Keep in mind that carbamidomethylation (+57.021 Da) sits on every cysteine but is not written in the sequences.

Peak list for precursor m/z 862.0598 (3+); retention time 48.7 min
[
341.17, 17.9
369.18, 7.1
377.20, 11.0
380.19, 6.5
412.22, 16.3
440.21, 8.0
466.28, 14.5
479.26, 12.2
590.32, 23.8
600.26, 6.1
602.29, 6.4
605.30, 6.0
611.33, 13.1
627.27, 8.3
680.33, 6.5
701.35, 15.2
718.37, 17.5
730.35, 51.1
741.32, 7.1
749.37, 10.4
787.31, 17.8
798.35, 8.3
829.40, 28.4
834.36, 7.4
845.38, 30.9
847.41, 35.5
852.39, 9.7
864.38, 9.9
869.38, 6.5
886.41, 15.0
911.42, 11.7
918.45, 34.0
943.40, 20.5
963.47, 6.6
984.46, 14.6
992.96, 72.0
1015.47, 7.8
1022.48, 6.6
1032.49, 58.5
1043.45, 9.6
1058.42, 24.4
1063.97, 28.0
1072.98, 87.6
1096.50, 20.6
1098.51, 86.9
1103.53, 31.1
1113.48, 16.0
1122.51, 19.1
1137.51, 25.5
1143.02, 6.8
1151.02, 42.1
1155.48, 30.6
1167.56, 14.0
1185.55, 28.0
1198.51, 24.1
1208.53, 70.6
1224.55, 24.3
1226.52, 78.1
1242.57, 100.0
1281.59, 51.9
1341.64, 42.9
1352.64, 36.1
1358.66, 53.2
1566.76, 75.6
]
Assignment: APDGVCPDREEPGTANAEQGGVTEK
Confidence in the match: near certain
Chemical formula: C104H166N32O43S; Calculated monoisotopic mass: 2583.1507 Da; Share of listed intensity explained: 50%; Bond coverage: 13 of 24; Stretches of unproven order: A1-P2, P7-E11, P12-T14, G20-V22, T23-K25
Fragment ions: 377.20 is y3; 590.32 is y6; 718.37 is y7; 847.41 is y8; 918.45 is y9; 1032.49 is y10; 1103.53 is y11; 1358.66 is y14; 992.96 is y19^2; 1072.98 is y20^2; 1122.51 is y21^2; 1151.02 is y22^2; 1208.53 is y23^2; 440.21 is b5; 1226.52 is b11; 741.32 is b14^2; 869.38 is b17^2; 701.35 is y7-NH3; 829.40 is y8-H2O; 1015.47 is y10-NH3; 1341.64 is y14-NH3; 984.46 is y19-NH3^2; 1063.97 is y20-H2O^2; 412.22 is a5; 1198.51 is a11; 369.18 is int(PDGV); 627.27 is int(PDREE)

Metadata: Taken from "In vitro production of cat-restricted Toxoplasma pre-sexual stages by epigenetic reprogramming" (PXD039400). Species in the dataset: Homo sapiens and Toxoplasma gondii RH. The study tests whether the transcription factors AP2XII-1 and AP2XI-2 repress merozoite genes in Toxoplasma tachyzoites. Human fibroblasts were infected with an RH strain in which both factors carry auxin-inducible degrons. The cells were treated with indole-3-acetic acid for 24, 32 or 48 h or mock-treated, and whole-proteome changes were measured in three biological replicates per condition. Recorded for this sample: strain: RH AP2XII-1 mAID / AP2XI-2 mAID; material: infected human foreskin fibroblast cells; genotype: AP2XII-1 and AP2XI-2 conditional double knockdown (auxin-inducible degron); treatment: indole-3-acetic acid (AP2 depletion); time: 48 h; medium: DMEM with 10% fetal bovine serum. Cleavage enzyme: trypsin. Data acquired on Q Exactive HF.